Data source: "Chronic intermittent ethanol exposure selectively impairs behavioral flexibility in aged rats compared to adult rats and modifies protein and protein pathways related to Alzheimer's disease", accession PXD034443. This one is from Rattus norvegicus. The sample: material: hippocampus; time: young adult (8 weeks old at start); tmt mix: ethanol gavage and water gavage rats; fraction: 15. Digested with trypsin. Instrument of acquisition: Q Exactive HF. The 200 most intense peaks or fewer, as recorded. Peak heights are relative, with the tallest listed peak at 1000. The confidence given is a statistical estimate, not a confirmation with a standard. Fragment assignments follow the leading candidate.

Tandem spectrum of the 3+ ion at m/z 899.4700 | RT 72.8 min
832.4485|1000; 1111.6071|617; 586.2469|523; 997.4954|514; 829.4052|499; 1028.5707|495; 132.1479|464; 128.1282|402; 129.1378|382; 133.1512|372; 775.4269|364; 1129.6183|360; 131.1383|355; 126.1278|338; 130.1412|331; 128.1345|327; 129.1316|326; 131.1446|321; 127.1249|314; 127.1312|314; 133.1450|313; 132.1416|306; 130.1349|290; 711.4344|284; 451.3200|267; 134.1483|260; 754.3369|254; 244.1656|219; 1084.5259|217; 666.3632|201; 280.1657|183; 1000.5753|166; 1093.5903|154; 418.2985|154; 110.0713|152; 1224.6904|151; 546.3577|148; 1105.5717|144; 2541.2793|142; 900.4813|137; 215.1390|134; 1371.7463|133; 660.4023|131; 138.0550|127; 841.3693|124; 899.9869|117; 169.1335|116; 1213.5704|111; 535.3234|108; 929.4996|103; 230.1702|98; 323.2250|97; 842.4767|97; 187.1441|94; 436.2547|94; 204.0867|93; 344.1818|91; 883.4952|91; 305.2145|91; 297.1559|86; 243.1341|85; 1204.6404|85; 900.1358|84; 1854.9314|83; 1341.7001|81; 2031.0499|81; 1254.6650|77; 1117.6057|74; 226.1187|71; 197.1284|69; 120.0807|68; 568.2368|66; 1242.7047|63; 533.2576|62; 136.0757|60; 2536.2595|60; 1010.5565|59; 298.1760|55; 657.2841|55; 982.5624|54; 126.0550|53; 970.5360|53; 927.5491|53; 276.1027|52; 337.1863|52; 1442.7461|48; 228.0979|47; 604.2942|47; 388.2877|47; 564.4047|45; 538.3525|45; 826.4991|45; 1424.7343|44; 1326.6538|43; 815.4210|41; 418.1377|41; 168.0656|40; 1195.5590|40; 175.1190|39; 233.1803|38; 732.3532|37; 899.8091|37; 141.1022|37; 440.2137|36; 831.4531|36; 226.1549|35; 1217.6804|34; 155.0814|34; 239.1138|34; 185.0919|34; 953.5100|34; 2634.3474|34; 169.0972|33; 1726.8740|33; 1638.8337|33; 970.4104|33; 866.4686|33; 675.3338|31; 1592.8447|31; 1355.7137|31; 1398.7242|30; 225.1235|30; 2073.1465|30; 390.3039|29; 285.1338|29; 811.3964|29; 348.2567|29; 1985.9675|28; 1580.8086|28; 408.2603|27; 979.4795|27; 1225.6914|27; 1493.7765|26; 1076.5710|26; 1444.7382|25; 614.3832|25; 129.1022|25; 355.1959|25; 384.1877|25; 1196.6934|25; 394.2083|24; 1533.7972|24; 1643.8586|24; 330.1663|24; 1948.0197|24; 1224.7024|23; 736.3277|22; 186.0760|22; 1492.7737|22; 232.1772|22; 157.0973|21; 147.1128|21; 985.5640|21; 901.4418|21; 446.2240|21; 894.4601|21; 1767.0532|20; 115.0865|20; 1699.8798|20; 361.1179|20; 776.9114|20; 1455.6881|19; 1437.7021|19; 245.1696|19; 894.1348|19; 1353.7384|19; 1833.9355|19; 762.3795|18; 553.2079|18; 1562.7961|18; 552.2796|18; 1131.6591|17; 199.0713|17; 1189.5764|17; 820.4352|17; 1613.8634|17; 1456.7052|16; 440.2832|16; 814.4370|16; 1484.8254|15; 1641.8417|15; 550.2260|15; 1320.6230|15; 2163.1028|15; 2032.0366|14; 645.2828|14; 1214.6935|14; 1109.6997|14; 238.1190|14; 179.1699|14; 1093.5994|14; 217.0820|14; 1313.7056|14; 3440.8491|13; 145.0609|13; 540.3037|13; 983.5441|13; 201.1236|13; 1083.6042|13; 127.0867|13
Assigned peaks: y1 (451.3200) | y2 (614.3832) | y3 (711.4344) | y4 (842.4767) | y5 (970.5360) | y6 (1117.6057) | y7 (1254.6650) | y8 (1355.7137) | y9 (1492.7737) | y15 (2031.0499) | b1 (436.2547) | b2 (535.3234) | b3 (666.3632) | b5 (820.4352) | b8 (1105.5717) | b9 (1204.6404) | b10 (1341.7001) | b11 (1442.7461) | b13 (1726.8740) | b14 (1854.9314) | b15 (1985.9675) | y5-NH3 (953.5100) | b11-H2O (1424.7343) | a1 (408.2603) | a10 (1313.7056) | imm(H) (110.0713) | imm(F) (120.0807) | imm(Y) (136.0757) | cleaved tag (305.2145) | reporter (126.1278) | reporter (127.1249) | reporter (127.1312) | reporter (128.1282) | reporter (128.1345) | reporter (129.1316) | reporter (129.1378) | reporter (130.1349) | reporter (130.1412) | reporter (131.1383) | reporter (131.1446) | reporter (132.1416) | reporter (132.1479) | reporter (133.1450) | reporter (133.1512) | reporter (134.1483) | y9+i (1493.7765) | y15+i (2032.0366)
Interpretation: (tmtpro)-MVMPGGIDVHTHFQMPYK(tmtpro)
Assignment confidence: 0.99
Modified residues: a TMTpro tag on the N-terminus and a TMTpro tag on K18; Molecular formula: C110[13C]14H192N26[15N]4O30S3; Monoisotopic mass: 2695.3934 Da; Precursor error: -1.9 ppm; Source protein: Dihydropyrimidinase-related protein 3 (Dpysl3, Q62952); Protein's organism: Rattus norvegicus; Neutral mass: 2695.388 Da